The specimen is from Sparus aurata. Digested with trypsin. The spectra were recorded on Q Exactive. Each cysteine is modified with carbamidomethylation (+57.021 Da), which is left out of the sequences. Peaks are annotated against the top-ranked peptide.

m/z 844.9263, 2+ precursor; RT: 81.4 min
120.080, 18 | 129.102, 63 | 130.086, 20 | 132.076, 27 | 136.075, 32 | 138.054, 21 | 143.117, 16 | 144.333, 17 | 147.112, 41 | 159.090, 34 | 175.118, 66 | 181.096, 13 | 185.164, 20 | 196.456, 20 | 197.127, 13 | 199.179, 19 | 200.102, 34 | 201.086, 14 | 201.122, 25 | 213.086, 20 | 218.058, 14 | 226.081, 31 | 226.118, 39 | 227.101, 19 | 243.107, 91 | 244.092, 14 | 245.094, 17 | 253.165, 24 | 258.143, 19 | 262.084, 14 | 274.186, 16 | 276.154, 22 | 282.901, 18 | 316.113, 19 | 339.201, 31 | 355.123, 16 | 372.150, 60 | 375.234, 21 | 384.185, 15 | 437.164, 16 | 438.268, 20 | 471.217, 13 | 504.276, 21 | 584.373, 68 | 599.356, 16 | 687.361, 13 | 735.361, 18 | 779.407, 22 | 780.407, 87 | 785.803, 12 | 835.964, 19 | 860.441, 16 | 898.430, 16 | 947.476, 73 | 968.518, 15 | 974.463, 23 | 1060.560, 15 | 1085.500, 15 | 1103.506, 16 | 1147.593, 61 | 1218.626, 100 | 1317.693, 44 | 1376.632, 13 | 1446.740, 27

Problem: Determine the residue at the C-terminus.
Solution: That is arginine (R).

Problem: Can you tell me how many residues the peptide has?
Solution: 15 residues.

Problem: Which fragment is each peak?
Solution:
175.118 y1
226.081 b2-17
243.107 b2
258.143 internal VAS
274.186 y2
355.123 b3-17
372.150 b3
375.234 y3
471.217 b4
504.276 y4
860.441 y7
947.476 y8
1060.560 y9
1147.593 y10
1218.626 y11
1317.693 y12
1446.740 y13

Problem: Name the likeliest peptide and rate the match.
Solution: NQEVASLSQEVETVR [confident, 99%]